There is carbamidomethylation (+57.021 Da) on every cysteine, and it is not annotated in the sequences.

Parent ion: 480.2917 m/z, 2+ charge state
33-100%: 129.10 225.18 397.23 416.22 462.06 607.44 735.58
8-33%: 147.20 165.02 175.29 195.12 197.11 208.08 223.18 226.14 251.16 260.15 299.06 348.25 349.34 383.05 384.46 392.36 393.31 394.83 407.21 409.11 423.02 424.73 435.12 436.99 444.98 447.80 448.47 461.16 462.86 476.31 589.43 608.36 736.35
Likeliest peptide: SHKPLHLK
Conf.: 99%
Mods: none; Monoisotopic mass: 958.5712 Da; Explained intensity: 36%; Specificity: one end was not made by the enzyme; Residues the ladder does not order: P4-L5
Peak labels:
* 225.18 = b2+
* 607.44 = y5+
* 129.10 = y1-H2O+
* 397.23 = y3+
* 735.58 = y6+
* 197.11 = a2+
* 147.20 = y1+
* 608.36 = y5+ 13C
* 436.99 = y7++
* 260.15 = y2+

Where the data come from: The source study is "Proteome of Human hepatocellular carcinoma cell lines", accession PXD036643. The sample was taken from Homo sapiens. The digestion used trypsin. Spectra from Q Exactive HF, fragmentation method HCD. Fragments were measured at unit resolution, so match them within 0.5 m/z.